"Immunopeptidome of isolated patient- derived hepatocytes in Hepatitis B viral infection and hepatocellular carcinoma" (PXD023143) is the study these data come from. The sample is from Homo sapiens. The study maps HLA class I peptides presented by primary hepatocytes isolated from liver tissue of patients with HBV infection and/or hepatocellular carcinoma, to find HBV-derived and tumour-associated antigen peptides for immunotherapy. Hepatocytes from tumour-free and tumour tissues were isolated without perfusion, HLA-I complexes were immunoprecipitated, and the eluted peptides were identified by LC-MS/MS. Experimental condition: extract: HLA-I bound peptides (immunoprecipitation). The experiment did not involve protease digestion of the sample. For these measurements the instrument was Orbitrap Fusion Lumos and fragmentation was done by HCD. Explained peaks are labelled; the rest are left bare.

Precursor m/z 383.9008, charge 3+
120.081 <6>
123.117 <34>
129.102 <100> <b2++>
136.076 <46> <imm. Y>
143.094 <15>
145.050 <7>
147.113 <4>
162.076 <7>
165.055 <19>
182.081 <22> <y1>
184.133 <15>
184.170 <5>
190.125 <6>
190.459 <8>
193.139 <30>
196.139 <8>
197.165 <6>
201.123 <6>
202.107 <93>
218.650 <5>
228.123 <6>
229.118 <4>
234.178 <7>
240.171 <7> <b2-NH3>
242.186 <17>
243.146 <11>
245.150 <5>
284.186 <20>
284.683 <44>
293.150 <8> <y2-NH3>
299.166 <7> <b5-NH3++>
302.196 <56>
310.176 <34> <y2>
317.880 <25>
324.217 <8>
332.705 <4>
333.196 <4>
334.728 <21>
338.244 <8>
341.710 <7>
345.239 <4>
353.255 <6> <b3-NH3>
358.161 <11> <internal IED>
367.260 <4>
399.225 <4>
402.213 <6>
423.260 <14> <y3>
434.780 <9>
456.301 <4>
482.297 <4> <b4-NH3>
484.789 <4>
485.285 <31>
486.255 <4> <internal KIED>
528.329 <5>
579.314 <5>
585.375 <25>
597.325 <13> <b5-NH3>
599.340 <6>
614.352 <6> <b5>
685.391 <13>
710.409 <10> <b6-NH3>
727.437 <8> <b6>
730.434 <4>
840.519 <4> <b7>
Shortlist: {"KKIEDLIKY": "near certain, 98%"}
Mods: none
Theoretical neutral mass: 1148.6805 Da
Explained intensity: 32%
Bonds covered: 5 of 8
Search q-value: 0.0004
Source protein: Dynactin subunit 3 (DCTN3, O75935)
Location: 59-67